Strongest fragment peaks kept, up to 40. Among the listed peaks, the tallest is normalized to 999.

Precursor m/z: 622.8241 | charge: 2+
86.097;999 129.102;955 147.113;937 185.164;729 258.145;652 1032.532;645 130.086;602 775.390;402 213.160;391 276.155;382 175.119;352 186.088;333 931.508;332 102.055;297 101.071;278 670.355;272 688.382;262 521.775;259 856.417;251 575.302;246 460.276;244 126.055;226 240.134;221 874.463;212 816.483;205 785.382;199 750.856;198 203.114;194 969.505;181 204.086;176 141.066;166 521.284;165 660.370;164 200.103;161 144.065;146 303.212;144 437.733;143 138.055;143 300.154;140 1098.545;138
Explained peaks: 147.113: y_1 +K, 276.155: y_2 +E, 460.276: y_4 +AL, 575.302: y_5 +D, 688.382: y_6 +I, 816.483: y_7 +K, 931.508: y_8 +D, 186.088: b_3 +GGA, 670.355: b_7, 785.382: b_8 +D, 856.417: b_9 +A, 969.505: b_10 +L, 1098.545: b_11 +E, 129.102: y_1-18, 130.086: y_1-17, 258.145: y_2-18, 521.284: y_9-18^2, 521.775: y_9-17^2, 200.103: internal AQ, 300.154: internal IDA, 86.097: immonium L/I, 101.071: immonium Q, 102.055: immonium E
Rank 1: GGAQDKIDALEK
Probability correct: 90%
Modified residues: none
Mass error: -5.8 ppm
Intensity explained: 65%
Bond coverage: 9 of 11
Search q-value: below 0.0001
Protein match: Succinate--CoA ligase [ADP/GDP-forming] subunit alpha, mitochondrial (LOC103506896, A0A1S3CX11)
Position in protein: 298-309
Species: Diaphorina citri
Stretches of unproven order: G1-A3

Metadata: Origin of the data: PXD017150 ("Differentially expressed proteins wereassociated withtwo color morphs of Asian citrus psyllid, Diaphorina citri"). The material is from Diaphorina citri. Proteins were digested with trypsin. Instrument | Q Exactive.